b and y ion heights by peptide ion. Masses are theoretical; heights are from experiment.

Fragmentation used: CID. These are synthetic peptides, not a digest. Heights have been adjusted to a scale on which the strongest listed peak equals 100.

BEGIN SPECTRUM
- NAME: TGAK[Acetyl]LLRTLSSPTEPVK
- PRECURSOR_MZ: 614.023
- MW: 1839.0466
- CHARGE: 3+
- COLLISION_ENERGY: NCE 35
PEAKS
230.114|1 b3
246.181|2 y2
335.692|10 y6^2+
343.234|6 y3
379.208|4 y7^2+
391.748|11 b7^2+
400.219|7 b4
422.724|3 y8^2+
442.272|19 b8^2+
472.277|2 y4
479.266|1 y9^2+
498.814|46 b9^2+
513.303|10 b5
529.790|4 y10^2+
542.330|15 b10^2+
573.324|3 y5
585.846|14 b11^2+
607.841|26 y11^2+
626.387|4 b6
664.383|22 y12^2+
670.377|40 y6
684.896|2 b13^2+
720.925|20 y13^2+
749.417|4 b14^2+
757.409|28 y7
782.488|5 b7
797.944|3 b15^2+
805.977|24 y14^2+
841.496|13 y15^2+
844.441|100 y8
847.478|7 b16^2+
870.007|4 y16^2+
883.536|11 b8
957.525|4 y9
996.620|6 b9
1058.573|4 y10
1083.652|2 b10
1170.684|4 b11
END SPECTRUM

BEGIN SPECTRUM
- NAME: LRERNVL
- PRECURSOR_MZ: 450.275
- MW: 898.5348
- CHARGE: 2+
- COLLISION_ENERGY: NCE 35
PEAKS
270.192|3 b2
278.172|6 b4^2+
335.193|20 b5^2+
345.213|5 y3
384.727|13 b6^2+
393.733|100 y6^2+
399.235|7 b3
501.314|9 y4
555.336|1 b4
630.357|9 y5
END SPECTRUM

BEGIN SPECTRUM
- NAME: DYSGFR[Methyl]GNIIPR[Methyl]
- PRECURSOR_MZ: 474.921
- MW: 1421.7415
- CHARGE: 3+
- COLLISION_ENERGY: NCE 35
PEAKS
279.098|17 b2
286.187|5 y2
366.130|4 b3
370.672|2 b6^2+
399.271|5 y3
427.272|2 y7^2+
456.204|2 b8^2+
500.806|4 y8^2+
512.355|6 y4
529.317|26 y9^2+
569.288|1 b10^2+
572.833|100 y10^2+
END SPECTRUM

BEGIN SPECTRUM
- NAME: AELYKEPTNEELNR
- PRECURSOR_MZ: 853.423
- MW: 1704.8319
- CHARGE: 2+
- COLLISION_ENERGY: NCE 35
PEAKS
314.171|6 b3
402.246|2 y3
477.234|6 b4
531.289|4 y4
605.329|3 b5
615.310|7 y10^2+
660.331|2 y5
696.841|10 y11^2+
734.372|32 b6
753.383|10 y12^2+
774.374|2 y6
831.425|2 b7
875.422|3 y7
972.474|100 y8
1101.517|49 y9
1175.558|2 b10
1229.612|14 y10
1304.600|1 b11
1392.675|3 y11
1531.728|1 b13
END SPECTRUM

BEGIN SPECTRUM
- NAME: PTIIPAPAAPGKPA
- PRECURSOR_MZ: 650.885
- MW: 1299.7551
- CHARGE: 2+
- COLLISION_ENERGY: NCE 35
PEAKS
187.108|5 y2
199.108|4 b2
312.192|1 b3
315.203|1 y3
354.706|12 y8^2+
372.224|3 y4
425.276|5 b4
469.277|2 y5
522.329|31 b5
540.314|18 y6
551.835|32 y12^2+
557.835|6 b12^2+
593.366|50 b6
602.358|4 y13^2+
606.361|21 b13^2+
611.351|5 y7
690.419|3 b7
708.404|100 y8
761.456|21 b8
779.441|2 y9
832.493|3 b9
929.545|16 b10
986.567|12 b11
1102.662|9 y12
1114.662|32 b12
END SPECTRUM

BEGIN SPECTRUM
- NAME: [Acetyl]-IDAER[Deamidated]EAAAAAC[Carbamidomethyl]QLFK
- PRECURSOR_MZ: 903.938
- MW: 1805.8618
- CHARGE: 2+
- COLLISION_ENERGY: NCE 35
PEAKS
271.129|2 b2
294.181|11 y2
342.166|4 b3
407.265|6 y3
471.209|14 b4
485.727|2 b9^2+
490.255|2 y9^2+
525.774|1 y10^2+
535.324|14 y4
556.765|2 b11^2+
628.294|6 b5
695.354|61 y5
733.359|4 y13^2+
757.336|35 b6
766.392|100 y6
768.877|14 y14^2+
826.391|7 y15^2+
828.373|69 b7
830.885|9 b15^2+
837.429|96 y7
908.466|3 y8
970.448|69 b9
979.503|36 y9
1041.485|65 b10
1050.540|19 y10
1112.522|44 b11
1179.583|13 y11
1272.552|3 b12
1336.668|4 y12
1400.611|4 b13
1513.695|24 b14
1660.764|14 b15
END SPECTRUM

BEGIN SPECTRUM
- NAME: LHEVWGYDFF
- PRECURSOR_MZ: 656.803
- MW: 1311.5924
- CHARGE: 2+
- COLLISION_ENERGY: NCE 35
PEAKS
251.150|4 b2
313.155|20 y2
380.193|9 b3
428.182|13 y3
443.216|3 b7^2+
479.261|32 b4
500.730|16 b8^2+
574.264|100 b9^2+
591.245|12 y4
600.261|10 y9^2+
648.266|25 y5
665.341|26 b5
722.362|12 b6
834.346|39 y6
885.425|64 b7
933.414|3 y7
1000.452|63 b8
1062.457|2 y8
1147.521|54 b9
END SPECTRUM

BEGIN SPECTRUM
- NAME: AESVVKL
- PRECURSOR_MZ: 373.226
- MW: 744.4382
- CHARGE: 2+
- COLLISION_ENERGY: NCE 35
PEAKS
132.102|15 y1
201.087|54 b2
260.197|8 y2
288.119|7 b3
307.679|18 b6^2+
337.708|3 y6^2+
359.265|12 y3
387.187|3 b4
458.334|8 y4
486.256|16 b5
545.366|100 y5
614.351|34 b6
END SPECTRUM

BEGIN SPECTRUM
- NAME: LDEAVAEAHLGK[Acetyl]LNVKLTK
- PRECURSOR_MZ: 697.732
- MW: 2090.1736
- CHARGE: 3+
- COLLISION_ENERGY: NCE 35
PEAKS
229.118|6 b2
245.173|2 y4^2+
358.161|4 b3
429.198|8 b4
489.340|2 y4
521.835|2 y9^2+
528.266|7 b5
553.777|2 b11^2+
578.377|2 y10^2+
588.408|2 y5
599.304|2 b6
638.830|2 b12^2+
646.906|5 y11^2+
682.425|15 y12^2+
728.346|1 b7
746.946|22 y13^2+
752.394|1 b14^2+
782.464|100 y14^2+
801.928|2 b15^2+
815.535|3 y7
831.999|59 y15^2+
865.975|1 b16^2+
867.517|35 y16^2+
922.517|4 b17^2+
932.039|48 y17^2+
936.442|2 b9
973.041|5 b18^2+
989.552|21 y18^2+
1042.662|2 y9
END SPECTRUM

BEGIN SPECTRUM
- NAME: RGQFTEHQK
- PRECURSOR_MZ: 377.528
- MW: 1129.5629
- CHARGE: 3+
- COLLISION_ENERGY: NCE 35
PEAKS
147.113|5 y1
206.619|4 y3^2+
245.132|3 b4^2+
275.171|8 y2
295.656|8 b5^2+
321.664|3 y5^2+
342.188|48 b3
360.177|100 b6^2+
412.230|18 y3
428.707|12 b7^2+
459.227|3 y7^2+
489.257|23 b4
492.736|26 b8^2+
541.273|23 y4
590.305|4 b5
642.321|5 y5
719.347|5 b6
789.389|3 y6
END SPECTRUM

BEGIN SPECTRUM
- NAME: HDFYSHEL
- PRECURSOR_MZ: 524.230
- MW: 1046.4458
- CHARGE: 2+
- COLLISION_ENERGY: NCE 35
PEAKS
243.121|10 y4^2+
253.093|11 b2
261.145|1 y2
394.162|32 b6^2+
398.203|3 y3
400.162|3 b3
458.683|100 b7^2+
485.235|4 y4
563.225|3 b4
648.299|3 y5
650.257|4 b5
787.316|10 b6
795.367|14 y6
910.394|8 y7
END SPECTRUM

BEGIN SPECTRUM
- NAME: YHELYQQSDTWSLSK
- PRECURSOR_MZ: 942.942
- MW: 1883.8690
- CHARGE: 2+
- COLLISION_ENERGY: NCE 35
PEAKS
301.130|40 b2
347.229|4 y3
430.172|43 b3
434.261|18 y4
525.238|2 b8^2+
526.256|2 y9^2+
543.256|29 b4
620.340|12 y5
671.817|5 y11^2+
706.320|46 b5
721.388|40 y6
726.315|3 b11^2+
728.359|1 y12^2+
769.831|2 b12^2+
792.881|4 y13^2+
826.373|2 b13^2+
834.378|37 b6
836.415|19 y7
861.410|43 y14^2+
869.889|7 b14^2+
923.447|51 y8
962.437|28 b7
1049.469|10 b8
1051.505|44 y9
1164.496|30 b9
1179.564|57 y10
1265.543|10 b10
1342.627|100 y11
1451.623|30 b11
1455.711|60 y12
1538.655|8 b12
1584.754|85 y13
1651.739|17 b13
1738.771|5 b14
END SPECTRUM